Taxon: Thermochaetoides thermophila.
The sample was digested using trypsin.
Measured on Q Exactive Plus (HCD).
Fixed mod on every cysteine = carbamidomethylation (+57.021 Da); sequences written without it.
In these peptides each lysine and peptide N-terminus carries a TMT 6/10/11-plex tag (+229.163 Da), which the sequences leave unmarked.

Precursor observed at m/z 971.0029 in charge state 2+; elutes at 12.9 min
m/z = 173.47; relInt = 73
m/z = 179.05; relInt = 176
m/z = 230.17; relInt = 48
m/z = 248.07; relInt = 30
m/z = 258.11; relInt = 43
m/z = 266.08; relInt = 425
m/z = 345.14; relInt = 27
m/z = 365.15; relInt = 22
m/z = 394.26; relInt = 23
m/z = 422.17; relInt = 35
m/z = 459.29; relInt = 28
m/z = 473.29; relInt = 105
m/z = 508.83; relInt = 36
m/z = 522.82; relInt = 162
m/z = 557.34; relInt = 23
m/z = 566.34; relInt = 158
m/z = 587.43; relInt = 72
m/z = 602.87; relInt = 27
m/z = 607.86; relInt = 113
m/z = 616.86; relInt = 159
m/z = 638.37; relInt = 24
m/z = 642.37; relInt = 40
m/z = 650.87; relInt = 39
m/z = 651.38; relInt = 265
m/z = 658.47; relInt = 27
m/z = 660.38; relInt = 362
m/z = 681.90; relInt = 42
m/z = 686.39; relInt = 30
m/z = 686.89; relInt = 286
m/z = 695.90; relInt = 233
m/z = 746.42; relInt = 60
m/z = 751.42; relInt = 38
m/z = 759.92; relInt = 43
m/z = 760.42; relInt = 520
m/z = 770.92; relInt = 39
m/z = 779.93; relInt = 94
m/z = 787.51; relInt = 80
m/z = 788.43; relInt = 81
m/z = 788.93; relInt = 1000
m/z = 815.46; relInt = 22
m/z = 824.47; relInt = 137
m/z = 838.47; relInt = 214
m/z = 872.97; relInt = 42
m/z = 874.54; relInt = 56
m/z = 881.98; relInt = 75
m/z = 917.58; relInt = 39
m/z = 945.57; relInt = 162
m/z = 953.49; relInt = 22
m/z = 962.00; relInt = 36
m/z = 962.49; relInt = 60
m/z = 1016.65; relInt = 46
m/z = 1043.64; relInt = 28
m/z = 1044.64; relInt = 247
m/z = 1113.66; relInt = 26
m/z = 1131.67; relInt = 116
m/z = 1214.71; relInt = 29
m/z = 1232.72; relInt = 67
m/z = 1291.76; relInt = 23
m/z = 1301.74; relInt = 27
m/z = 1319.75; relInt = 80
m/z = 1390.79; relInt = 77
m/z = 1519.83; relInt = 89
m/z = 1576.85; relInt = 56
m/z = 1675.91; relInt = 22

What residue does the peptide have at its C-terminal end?
It is cysteine (C).

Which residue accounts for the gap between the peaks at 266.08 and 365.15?
A gap of 99.07 fits valine (V), residue mass 99.07.

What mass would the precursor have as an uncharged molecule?
1939.991 Da; that is (m/z − 1.00728) times 2.

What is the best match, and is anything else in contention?
  KAESAVSTSAEGVSC: very high

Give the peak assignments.
| m/z | ion |
|---|---|
| 788.93 | b12++ |
| 760.42 | b11++ |
| 266.08 | y2 |
| 660.38 | b9++ |
| 686.89 | b10-H2O++ |
| 651.38 | b9-H2O++ |
| 1044.64 | b6 |
| 695.90 | b10++ |
| 838.47 | b13++ |
| 179.05 | y1 |
| 945.57 | b5 |
| 616.86 | b8++ |
| 566.34 | b7++ |
| 1131.67 | b7 |
| 607.86 | b8-H2O++ |
| 779.93 | b12-H2O++ |
| 1519.83 | b11 |
| 787.51 | b3 |
| 1319.75 | b9 |
| 1390.79 | b10 |
| 881.98 | b14++ |
| 587.43 | b1 |
| 1232.72 | b8 |
| 962.49 | precursor-NH3++ |
| 874.54 | b4 |
| 1576.85 | b12 |
| 230.17 | cleaved tag |
| 1016.65 | a6 |
| 258.11 | int. AEG |
| 872.97 | b14-H2O++ |
| 917.58 | a5 |
| 751.42 | b11-H2O++ |
| 962.00 | precursor-H2O++ |
| 422.17 | y4 |
| 248.07 | y2-H2O |
| 1214.71 | b8-H2O |
| 1301.74 | b9-H2O |
| 345.14 | int. SAEG |
| 658.47 | b2 |
| 1113.66 | b7-H2O |
| 1291.76 | a9 |
| 557.34 | b7-H2O++ |
| 365.15 | y3 |
| 1675.91 | b13 |